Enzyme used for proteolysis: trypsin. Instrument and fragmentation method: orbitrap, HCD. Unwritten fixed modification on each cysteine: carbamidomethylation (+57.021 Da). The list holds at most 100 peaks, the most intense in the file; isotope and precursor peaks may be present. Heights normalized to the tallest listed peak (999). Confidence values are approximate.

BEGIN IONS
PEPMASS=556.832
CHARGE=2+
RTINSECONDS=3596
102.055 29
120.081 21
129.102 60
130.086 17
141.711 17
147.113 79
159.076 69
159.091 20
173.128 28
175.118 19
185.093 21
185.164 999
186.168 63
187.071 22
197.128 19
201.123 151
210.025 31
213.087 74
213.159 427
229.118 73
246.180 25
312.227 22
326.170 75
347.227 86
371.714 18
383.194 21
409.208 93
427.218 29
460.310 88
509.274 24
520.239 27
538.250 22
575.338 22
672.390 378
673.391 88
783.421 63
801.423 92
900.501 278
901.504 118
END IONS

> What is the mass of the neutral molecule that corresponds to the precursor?
Using (m/z − 1.00728) × 2, the mass is 1111.649 Da.

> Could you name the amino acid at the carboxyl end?
Lysine (K)

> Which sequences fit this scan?
VIVEPDLTVK (99%)

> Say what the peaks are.
102.055: immonium E | 129.102: y1-H2O | 130.086: y1-NH3 | 147.113: y1 | 173.128: internal-TV-CO | 185.093: internal-PD-CO | 185.164: a2 | 186.168: a2 isotope | 201.123: internal-TV | 213.087: internal-PD | 213.159: b2 | 229.118: internal-VE | 246.180: y2 | 312.227: b3 | 326.170: internal-VEP | 347.227: y3 | 427.218: internal-PDLT | 460.310: y4 | 575.338: y5 | 672.390: y6 | 673.391: y6 isotope | 783.421: y7-H2O | 900.501: y8 | 901.504: y8 isotope

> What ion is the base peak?
The signal at m/z 185.164 corresponds to a2, namely the first 2 residues (VI), charge 1+, minus CO.

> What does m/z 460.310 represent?
The peak at m/z 460.310 is assigned to y4, which represents the last 4 residues (LTVK), charge 1+.